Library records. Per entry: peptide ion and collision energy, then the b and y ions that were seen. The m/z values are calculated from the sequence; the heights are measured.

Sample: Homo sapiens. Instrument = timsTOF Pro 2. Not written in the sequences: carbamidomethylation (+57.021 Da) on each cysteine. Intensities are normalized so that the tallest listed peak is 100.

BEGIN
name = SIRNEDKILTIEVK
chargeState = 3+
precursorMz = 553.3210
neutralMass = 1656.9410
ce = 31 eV
mass/charge,abundance [%],Annotation
357.224,80.2,b3
471.267,100.0,b4
478.762,36.6,b8(2+)
488.308,20.8,y4
535.304,49.5,b9(2+)
585.828,11.9,b10(2+)
589.356,54.4,y5
600.310,50.5,b5
702.440,40.6,y6
715.337,35.6,b6
815.524,9.9,y7
843.432,10.9,b7
END

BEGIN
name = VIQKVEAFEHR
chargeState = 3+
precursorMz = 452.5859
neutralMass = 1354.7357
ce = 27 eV
mass/charge,abundance [%],Annotation
312.178,34.8,y2
341.218,65.1,b3
441.220,74.2,y3
444.222,100.0,y7(2+)
469.313,60.6,b4
508.270,37.9,y8(2+)
568.382,36.4,b5
588.289,83.3,y4
628.841,65.1,y10(2+)
659.326,78.8,y5
788.369,80.3,y6
887.437,63.6,y7
END

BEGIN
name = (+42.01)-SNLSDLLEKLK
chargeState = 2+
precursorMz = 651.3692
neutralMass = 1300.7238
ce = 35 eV
mass/charge,abundance [%],Annotation
357.177,100.0,b3
388.292,29.2,y3
559.236,90.3,b5
630.419,66.7,y5
672.320,18.1,b6
785.404,56.9,b7
858.529,76.4,y7
1155.626,13.9,b10
1172.688,13.9,y10
END

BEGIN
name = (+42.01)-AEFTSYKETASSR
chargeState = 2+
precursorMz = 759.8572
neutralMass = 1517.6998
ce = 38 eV
mass/charge,abundance [%],Annotation
243.098,53.6,b2
349.183,19.6,y3
390.166,71.7,b3
420.220,39.8,y4
491.214,36.2,b4
521.268,87.0,y5
650.310,76.1,y6
778.405,71.0,y7
941.469,56.5,y8
998.447,37.7,b8
1028.501,43.5,y9
1129.548,100.0,y10
1257.563,15.9,b11
1276.617,8.7,y11
1344.595,28.3,b12
END

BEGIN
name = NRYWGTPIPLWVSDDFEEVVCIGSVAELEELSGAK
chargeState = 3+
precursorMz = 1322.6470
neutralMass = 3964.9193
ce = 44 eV
mass/charge,abundance [%],Annotation
778.363,23.8,b6
975.499,100.0,y9
1046.536,26.2,y10
1282.599,59.5,b21(2+)
1289.658,97.6,y13
END

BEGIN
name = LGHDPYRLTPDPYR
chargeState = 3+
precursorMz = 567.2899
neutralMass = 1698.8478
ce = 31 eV
mass/charge,abundance [%],Annotation
308.172,11.5,b3
338.182,11.5,y2
420.212,12.8,b7(2+)
423.199,19.6,b4
435.235,100.0,y3
476.754,3.1,b8(2+)
527.277,19.0,b9(2+)
639.336,44.6,y10(2+)
647.315,14.3,y5
696.849,13.1,y11(2+)
748.362,15.9,y6
765.378,16.8,y12(2+)
793.889,16.8,y13(2+)
861.446,6.2,y7
1053.548,3.1,b9
END

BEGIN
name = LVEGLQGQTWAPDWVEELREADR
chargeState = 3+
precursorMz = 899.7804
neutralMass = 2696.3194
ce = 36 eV
mass/charge,abundance [%],Annotation
342.202,12.7,b3
361.183,100.0,y3
399.224,63.3,b4
490.226,49.4,y4
509.252,12.7,y8(2+)
512.308,65.8,b5
558.786,55.7,y9(2+)
640.366,87.4,b6
651.826,29.1,y10(2+)
697.388,40.5,b7
709.339,13.9,y11(2+)
757.865,78.5,y12(2+)
793.384,48.1,y13(2+)
825.446,13.9,b8
886.424,36.7,y14(2+)
936.947,44.3,y15(2+)
1000.977,16.5,y16(2+)
1029.487,65.8,y17(2+)
1093.517,45.6,y18(2+)
1112.573,32.9,b10
1178.569,12.7,y20(2+)
1243.091,77.2,y21(2+)
1302.644,12.7,y10
1395.690,13.9,b13
END

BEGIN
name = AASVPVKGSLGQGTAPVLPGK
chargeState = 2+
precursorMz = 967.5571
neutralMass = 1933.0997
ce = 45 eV
mass/charge,abundance [%],Annotation
301.187,34.4,y3
329.182,30.0,b4
414.271,38.9,y4
610.392,28.9,y6
653.398,26.7,b7
681.429,70.0,y7
967.557,100.0,y10
1324.722,25.6,b15
1520.843,26.7,b17
1605.932,36.7,y17
1633.927,13.3,b18
END

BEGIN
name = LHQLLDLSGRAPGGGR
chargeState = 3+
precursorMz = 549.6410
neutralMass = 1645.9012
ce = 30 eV
mass/charge,abundance [%],Annotation
251.150,46.1,b2
379.209,37.3,b3
417.248,57.9,b7(2+)
443.236,63.7,y5
464.260,90.2,y10(2+)
489.274,10.8,b9(2+)
492.293,20.6,b4
514.273,35.3,y6
521.773,36.3,y11(2+)
578.315,66.7,y12(2+)
605.377,61.8,b5
634.857,29.4,y13(2+)
698.886,100.0,y14(2+)
767.416,9.8,y15(2+)
END

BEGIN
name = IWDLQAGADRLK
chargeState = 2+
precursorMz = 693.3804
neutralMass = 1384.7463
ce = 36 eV
mass/charge,abundance [%],Annotation
415.198,87.7,b3
416.298,13.7,y3
528.282,30.1,b4
531.325,35.6,y4
656.340,100.0,b5
659.383,67.1,y6
730.421,84.9,y7
858.479,13.7,y8
971.563,56.2,y9
1086.590,15.1,y10
END

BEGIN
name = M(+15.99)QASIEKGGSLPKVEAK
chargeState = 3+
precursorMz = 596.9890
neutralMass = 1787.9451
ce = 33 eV
mass/charge,abundance [%],Annotation
336.208,64.2,y6(2+)
347.138,62.1,b3
347.193,69.5,y3
434.170,28.4,b4
436.266,62.1,y8(2+)
446.261,79.0,y4
547.254,47.4,b5
557.335,34.7,y11(2+)
574.356,23.2,y5
621.856,55.8,y12(2+)
671.409,100.0,y6
672.353,27.4,b13(2+)
676.297,11.6,b6
678.398,10.5,y13(2+)
721.914,26.3,y14(2+)
757.433,57.9,y15(2+)
784.493,49.5,y7
786.409,24.2,b15(2+)
821.462,38.9,y16(2+)
928.546,30.5,y9
985.568,54.7,y10
END

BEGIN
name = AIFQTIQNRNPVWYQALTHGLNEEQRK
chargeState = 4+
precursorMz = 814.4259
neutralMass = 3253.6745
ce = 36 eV
mass/charge,abundance [%],Annotation
332.197,69.2,b3
431.272,60.3,y3
536.799,59.0,b9(2+)
555.786,56.4,y9(2+)
560.315,33.3,y4
561.303,61.5,b5
593.820,12.8,b10(2+)
606.310,41.0,y10(2+)
662.852,30.8,y11(2+)
674.387,21.8,b6
691.881,52.6,b12(2+)
698.371,29.5,y12(2+)
762.400,12.8,y13(2+)
803.401,62.8,y6
843.932,100.0,y14(2+)
916.485,29.5,y7
936.971,33.3,y15(2+)
973.506,51.3,y8
986.505,29.5,y16(2+)
1035.032,46.1,y17(2+)
1110.565,61.5,y9
1186.633,14.1,b10
1211.613,35.9,y10
1324.697,34.6,y11
1382.754,30.8,b12
END

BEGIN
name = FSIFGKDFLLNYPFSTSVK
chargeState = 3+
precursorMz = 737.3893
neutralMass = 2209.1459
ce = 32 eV
mass/charge,abundance [%],Annotation
333.213,26.9,y3
348.192,19.4,b3
383.211,81.2,y7(2+)
434.261,40.6,y4
464.742,24.6,y8(2+)
471.740,18.3,b8(2+)
495.260,14.3,b4
521.293,54.3,y5
528.282,40.6,b9(2+)
552.282,12.6,b5
578.306,21.7,y10(2+)
584.824,34.3,b10(2+)
641.845,16.0,b11(2+)
668.361,14.3,y6
680.377,37.1,b6
708.382,18.9,y12(2+)
723.377,30.9,b12(2+)
765.414,100.0,y7
795.404,5.7,b7
858.454,21.7,y15(2+)
928.477,32.0,y8
931.988,31.4,y16(2+)
942.472,14.3,b8
1032.046,41.7,y18(2+)
1042.520,36.6,y9
1055.556,26.3,b9
1155.604,17.7,y10
1168.640,24.0,b10
1282.683,38.3,b11
1415.757,11.4,y12
1445.746,29.7,b12
END

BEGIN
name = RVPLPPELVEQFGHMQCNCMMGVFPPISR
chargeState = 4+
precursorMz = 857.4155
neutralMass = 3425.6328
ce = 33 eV
mass/charge,abundance [%],Annotation
262.151,92.8,y2
285.174,72.2,y5(2+)
358.708,20.6,y6(2+)
436.753,24.7,y8(2+)
472.288,59.8,y4
569.341,100.0,y5
716.409,87.6,y6
789.462,10.3,b7
872.499,11.3,y8
929.985,26.8,b16(2+)
1003.539,28.9,y9
1147.037,42.3,b19(2+)
END